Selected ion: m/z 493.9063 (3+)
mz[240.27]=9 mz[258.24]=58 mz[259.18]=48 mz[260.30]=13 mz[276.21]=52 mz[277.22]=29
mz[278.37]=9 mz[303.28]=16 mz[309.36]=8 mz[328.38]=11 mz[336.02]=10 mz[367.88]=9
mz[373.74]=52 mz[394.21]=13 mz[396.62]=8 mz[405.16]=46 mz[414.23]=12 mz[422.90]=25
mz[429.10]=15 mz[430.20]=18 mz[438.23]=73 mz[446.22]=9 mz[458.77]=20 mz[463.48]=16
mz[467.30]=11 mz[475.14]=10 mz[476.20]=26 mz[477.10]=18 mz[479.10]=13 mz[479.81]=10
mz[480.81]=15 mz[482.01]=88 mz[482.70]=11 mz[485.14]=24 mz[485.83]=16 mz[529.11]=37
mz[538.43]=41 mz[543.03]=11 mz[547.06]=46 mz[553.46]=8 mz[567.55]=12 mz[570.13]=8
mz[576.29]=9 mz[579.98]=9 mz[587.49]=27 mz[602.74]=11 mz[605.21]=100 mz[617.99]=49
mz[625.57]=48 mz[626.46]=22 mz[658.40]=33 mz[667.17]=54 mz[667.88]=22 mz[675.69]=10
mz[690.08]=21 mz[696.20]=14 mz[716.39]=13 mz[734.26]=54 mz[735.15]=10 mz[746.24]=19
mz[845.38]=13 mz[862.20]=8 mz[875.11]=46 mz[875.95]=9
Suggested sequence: KMDATAQELSEEK
Match probability: 99%
Mods: none | Molecular formula: C60H102N16O25S | Error: +3.2 ppm | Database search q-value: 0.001 | Protein match: Malate dehydrogenase, cytoplasmic (Os10g0478200, Q7XDC8) | Taxon: Oryza sativa | Residues whose order the peaks leave open: K1-D3, L9-S10
Peaks accounted for:
y2 276.21
y6²⁺ 367.88
b7²⁺ 373.74
y3 405.16
b4-NH3 or b8-H2O²⁺ 429.10
b8²⁺ 438.23
b4 446.22
y8²⁺ 467.30
y4-NH3 475.14
b5-H2O or b10-H2O²⁺ 529.11
b10²⁺ 538.43
b5 547.06
y10²⁺ 553.46
b11²⁺ 602.74
y5 605.21
b12²⁺ 667.17
y6 734.26
y6 13C 735.15
b7 746.24
y7 862.20
b8 875.11
b8 13C 875.95

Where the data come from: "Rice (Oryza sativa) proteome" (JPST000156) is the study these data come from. Species sampled: Oryza sativa. The sample: material: undifferentiated cultured cells; extract: tryptic digest; fraction: SCX fraction 2. Proteins were proteolysed with trypsin. Run on LTQ Orbitrap. Fragment masses are of low resolution, good to about 0.5 m/z.